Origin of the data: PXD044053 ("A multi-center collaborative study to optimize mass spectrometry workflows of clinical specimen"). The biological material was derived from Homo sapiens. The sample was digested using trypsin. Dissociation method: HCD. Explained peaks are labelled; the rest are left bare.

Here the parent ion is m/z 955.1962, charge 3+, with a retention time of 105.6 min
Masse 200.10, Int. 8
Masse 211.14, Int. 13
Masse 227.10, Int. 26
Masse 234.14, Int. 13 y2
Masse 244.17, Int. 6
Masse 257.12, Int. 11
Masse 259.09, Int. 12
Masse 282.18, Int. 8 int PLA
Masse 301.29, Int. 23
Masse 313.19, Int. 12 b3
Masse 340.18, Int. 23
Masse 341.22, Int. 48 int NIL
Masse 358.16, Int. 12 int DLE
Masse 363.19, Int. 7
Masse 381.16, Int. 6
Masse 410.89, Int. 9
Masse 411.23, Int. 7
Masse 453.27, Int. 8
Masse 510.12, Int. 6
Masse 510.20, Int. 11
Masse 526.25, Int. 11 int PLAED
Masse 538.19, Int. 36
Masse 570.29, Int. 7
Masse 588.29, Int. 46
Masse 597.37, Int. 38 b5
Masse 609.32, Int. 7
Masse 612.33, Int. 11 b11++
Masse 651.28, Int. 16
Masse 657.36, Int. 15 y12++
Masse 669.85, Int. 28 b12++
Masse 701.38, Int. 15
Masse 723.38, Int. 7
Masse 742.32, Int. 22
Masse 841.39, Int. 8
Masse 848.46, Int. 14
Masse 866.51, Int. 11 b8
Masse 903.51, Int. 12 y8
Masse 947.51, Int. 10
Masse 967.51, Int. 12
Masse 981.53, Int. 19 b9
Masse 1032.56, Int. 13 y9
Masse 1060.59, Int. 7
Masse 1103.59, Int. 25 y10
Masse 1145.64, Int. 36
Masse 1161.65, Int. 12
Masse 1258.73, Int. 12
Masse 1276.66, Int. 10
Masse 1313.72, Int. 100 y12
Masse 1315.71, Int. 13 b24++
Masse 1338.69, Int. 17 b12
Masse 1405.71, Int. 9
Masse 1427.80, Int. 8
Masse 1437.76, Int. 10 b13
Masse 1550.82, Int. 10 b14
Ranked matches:
#1 LAQK(cam)VPTADLEDVLPLAEDITNILSK - possible